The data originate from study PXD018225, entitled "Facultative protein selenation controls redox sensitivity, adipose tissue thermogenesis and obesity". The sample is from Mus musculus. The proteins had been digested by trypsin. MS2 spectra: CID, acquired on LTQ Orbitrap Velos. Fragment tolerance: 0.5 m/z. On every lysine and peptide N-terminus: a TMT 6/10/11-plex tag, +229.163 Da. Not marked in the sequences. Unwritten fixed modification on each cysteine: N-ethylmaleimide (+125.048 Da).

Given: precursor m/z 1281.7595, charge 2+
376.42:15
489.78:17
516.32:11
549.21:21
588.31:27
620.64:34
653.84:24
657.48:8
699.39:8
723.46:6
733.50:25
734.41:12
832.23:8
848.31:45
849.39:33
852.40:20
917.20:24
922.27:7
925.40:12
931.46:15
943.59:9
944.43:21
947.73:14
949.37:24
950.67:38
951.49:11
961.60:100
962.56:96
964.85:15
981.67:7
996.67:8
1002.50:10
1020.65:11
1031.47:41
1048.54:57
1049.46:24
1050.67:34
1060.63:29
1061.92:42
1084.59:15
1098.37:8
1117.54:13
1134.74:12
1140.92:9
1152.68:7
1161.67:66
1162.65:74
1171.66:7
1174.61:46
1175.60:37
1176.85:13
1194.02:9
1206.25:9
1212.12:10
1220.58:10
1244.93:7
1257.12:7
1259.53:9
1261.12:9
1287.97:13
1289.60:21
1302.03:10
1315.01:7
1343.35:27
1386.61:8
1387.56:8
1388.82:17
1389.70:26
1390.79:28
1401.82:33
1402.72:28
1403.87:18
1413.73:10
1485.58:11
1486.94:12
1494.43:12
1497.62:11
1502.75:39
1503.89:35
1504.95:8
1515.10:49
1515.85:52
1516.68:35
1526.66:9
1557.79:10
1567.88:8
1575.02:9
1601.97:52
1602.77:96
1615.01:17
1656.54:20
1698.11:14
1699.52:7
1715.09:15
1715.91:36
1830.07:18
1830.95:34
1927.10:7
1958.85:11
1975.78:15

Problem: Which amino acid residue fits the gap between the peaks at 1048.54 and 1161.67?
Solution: A gap of 113.13 fits leucine or isoleucine (L/I), residue mass 113.08.

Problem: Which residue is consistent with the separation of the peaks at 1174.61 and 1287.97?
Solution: gap=113.36; residue=leucine or isoleucine (L/I); residue mass=113.08

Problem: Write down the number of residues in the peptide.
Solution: Residues: 18.

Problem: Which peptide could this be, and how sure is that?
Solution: VYQIDTVINLNVPFEVIK (0.99)

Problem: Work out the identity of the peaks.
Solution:
* 376.42 = y1 +K
* 588.31 = y3 +VI
* 961.60 = y6 +PFE
* 1060.63 = y7 +V
* 1174.61 = y8 +N
* 1287.97 = y9 +L
* 1401.82 = y10 +N
* 1515.10 = y11 +I
* 1715.09 = y13 +TV
* 1830.07 = y14 +D
* 1117.54 = y17^2 +YQI
* 620.64 = b3 +VYQ
* 733.50 = b4 +I
* 848.31 = b5 +D
* 949.37 = b6 +T
* 1048.54 = b7 +V
* 1161.67 = b8 +I
* 1388.82 = b10 +NL
* 1502.75 = b11 +N
* 1601.97 = b12 +V
* 699.39 = y4-H2O
* 943.59 = y6-H2O
* 931.46 = b6-H2O
* 1031.47 = b7-NH3
* 1020.65 = a7
* 734.41 = b4 iso1
* 1049.46 = b7 iso1
* 1175.60 = y8 iso1
* 1402.72 = y10 iso1
* 1503.89 = b11 iso1